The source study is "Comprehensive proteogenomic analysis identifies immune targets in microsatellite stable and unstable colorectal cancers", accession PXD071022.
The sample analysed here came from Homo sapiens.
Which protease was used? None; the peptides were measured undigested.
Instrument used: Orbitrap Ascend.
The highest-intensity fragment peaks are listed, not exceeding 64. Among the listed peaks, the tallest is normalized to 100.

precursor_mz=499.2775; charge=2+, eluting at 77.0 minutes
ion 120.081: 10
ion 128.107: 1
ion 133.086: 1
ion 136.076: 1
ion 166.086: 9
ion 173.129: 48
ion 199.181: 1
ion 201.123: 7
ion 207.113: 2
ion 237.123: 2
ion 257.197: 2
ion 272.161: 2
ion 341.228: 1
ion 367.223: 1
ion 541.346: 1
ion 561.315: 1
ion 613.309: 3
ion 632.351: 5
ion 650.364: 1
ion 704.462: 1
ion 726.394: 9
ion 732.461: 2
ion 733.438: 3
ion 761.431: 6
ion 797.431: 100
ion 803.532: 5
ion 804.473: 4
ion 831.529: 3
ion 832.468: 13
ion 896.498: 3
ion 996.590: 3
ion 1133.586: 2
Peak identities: 166.086 y1, 237.123 y2, 613.309 y5, 726.394 y6, 797.431 y7, 896.498 y8, 201.123 b2, 272.161 b3, 541.346 b5, 761.431 b7, 832.468 b8, 173.129 a2, 733.438 a7, 804.473 a8, 341.228 internal ALR, 120.081 Imm-F, 136.076 Imm-Y
Peptide call: TVALRGYAF
Confidence: near certain
Also possible: nothing close
Modifications: none
Precursor error: +1.2 ppm
Cleavages seen: 7 of 8
Protein match: Prolyl endopeptidase (PREP, P48147)
Residues: 124-132
Taxon: Homo sapiens